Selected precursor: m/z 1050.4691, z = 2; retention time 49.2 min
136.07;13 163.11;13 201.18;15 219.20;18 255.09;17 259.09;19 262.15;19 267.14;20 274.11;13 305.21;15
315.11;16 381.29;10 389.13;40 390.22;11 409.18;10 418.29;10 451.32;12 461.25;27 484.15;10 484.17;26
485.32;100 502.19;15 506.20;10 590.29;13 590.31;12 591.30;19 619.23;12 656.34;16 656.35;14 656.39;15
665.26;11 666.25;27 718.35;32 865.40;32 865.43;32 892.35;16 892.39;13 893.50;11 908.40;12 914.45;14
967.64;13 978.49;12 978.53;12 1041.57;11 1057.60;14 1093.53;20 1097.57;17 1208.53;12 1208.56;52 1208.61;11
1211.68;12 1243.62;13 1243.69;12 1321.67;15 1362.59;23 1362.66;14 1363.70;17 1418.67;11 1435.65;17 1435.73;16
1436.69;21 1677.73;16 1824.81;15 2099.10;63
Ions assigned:
136.07 → imm(Y)
262.15 → y2
274.11 → internal-TGD
389.13 → internal-TGDD
461.25 → y4
484.17 → b5-H2O
590.29 → y5
718.35 → y6
865.40 → y7
892.35 → b8
978.49 → y8
1093.53 → y9
1208.56 → y10
1418.67 → y12-NH3
1435.65 → y12
ID: [Acetyl]-ATGDDYNIDDLFQEAQSR
Reliability: firm
Modifications: acetylation on the N-terminus
Chemical formula: C88H130N24O36
Calculated monoisotopic mass: 2098.9080 Da
Mass error: +7.5 ppm
Intensity explained: 29%
Bond coverage: 9 of 17
Source protein: CG-1 domain-containing protein (Ahy_B03g061808, A0A444ZS00)
Residues: 2-19
Taxon: Arachis hypogaea
Order taken from the database: A1-Y6, N7-I8, A15-Q16, S17-R18

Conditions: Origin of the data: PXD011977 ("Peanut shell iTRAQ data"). In terms of species, the sample is from Arachis hypogaea. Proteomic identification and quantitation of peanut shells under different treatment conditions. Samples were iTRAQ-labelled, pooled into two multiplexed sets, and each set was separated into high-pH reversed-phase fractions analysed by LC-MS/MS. The sample: run type: fraction series; material: shell; extract: high-pH reversed-phase peptide fraction; itraq channels: mixed treatment conditions. Cleaved with trypsin. The mass spectrometer used for acquisition was TripleTOF 5600.